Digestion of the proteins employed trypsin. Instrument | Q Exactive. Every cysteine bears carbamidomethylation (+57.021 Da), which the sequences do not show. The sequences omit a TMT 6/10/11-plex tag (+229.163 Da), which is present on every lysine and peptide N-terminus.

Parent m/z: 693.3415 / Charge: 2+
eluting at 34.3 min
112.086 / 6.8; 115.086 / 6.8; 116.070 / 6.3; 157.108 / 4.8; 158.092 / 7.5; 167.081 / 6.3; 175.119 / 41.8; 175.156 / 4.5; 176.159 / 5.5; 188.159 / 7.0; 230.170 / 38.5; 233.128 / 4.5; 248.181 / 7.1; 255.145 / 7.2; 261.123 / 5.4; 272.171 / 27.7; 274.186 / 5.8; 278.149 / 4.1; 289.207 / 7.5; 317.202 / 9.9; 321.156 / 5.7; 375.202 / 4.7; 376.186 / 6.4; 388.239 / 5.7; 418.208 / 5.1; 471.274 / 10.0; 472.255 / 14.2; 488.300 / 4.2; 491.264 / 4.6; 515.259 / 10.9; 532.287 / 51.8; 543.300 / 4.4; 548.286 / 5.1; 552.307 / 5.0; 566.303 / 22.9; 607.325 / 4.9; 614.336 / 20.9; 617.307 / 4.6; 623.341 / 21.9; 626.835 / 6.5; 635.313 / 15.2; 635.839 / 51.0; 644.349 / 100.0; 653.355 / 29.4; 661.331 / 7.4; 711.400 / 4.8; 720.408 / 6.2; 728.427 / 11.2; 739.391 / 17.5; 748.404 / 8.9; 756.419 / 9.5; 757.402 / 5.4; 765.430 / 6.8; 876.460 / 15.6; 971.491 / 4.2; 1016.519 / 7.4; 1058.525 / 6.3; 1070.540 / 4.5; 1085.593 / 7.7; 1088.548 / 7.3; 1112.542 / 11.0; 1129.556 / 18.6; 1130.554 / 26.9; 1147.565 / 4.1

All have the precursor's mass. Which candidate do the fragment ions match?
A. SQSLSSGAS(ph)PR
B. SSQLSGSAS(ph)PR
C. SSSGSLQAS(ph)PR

The answer is SSSGSLQAS(ph)PR, option C. Totals of matched b and y ions: 5 for A, 5 for B and 8 for C.

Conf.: 99%
Explained peaks:
imm. R-NH3	112.086
y(1)-H2O	157.108
y(1)-NH3	158.092
y(1)	175.119
intact tag	230.170
y(2)-NH3	255.145
y(2)	272.171
a(1)	289.207
b(1)	317.202
b(3)	491.264
b(4)	548.286
a(5)	607.325
b(5)-H2O	617.307
b(5)	635.313
precursor-H3PO4²⁺	644.349
a(6)	720.408
b(6)	748.404
b(7)	876.460
y(10)-H3PO4	971.491
b(9)-H3PO4	1016.519